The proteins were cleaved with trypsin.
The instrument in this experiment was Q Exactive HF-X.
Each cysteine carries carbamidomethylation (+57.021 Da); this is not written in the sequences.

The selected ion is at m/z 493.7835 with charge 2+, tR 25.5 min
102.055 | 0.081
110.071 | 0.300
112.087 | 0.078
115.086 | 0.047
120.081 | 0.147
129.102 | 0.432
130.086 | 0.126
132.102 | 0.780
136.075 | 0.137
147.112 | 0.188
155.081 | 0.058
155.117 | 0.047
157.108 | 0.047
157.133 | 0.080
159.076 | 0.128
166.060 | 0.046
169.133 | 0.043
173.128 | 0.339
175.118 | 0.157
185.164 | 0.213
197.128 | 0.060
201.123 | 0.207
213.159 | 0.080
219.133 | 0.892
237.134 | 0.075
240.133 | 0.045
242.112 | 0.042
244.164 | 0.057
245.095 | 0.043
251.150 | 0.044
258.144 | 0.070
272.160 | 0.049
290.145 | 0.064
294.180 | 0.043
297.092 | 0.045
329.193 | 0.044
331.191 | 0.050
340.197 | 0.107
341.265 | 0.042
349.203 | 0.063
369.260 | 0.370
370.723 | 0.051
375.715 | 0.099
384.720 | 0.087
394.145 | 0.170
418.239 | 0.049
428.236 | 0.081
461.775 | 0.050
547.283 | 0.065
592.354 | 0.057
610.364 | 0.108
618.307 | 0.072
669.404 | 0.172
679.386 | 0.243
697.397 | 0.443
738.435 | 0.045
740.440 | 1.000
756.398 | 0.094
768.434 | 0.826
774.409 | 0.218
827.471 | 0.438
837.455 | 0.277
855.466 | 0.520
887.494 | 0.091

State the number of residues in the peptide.
It contains 10 residues.

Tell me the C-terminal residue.
Leucine or isoleucine (L/I)

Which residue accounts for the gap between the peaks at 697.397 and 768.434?
The match is alanine (A): gap 71.037, residue mass 71.037.

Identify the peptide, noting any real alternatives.
1. VLRPGSSASL (99%)

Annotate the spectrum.
112.087	imm. R-NH3
132.102	y_1
155.081	int PG
159.076	int SA
185.164	a_2
201.123	y_2-H2O
213.159	b_2
219.133	y_2
242.112	int PGS
272.160	y_3-H2O
340.197	b_7-H2O 2+
341.265	a_3
349.203	b_7 2+
369.260	b_3
375.715	b_8-H2O 2+
384.720	b_8 2+
428.236	b_9 2+
592.354	b_6-H2O
610.364	b_6
618.307	y_7
669.404	a_7
679.386	b_7-H2O
697.397	b_7
740.440	a_8
756.398	y_8-H2O
768.434	b_8
774.409	y_8
827.471	a_9
837.455	b_9-H2O
855.466	b_9
887.494	y_9

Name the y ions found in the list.
y1, y2, y7, y8 and y9.

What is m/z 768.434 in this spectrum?
The ion b_8 accounts for m/z 768.434: the first 8 residues (VLRPGSSA), charge 1+.

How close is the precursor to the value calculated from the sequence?
The mass error is -3.2 ppm, as the calculated m/z is 493.7851.

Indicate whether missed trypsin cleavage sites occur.
No missed cleavages.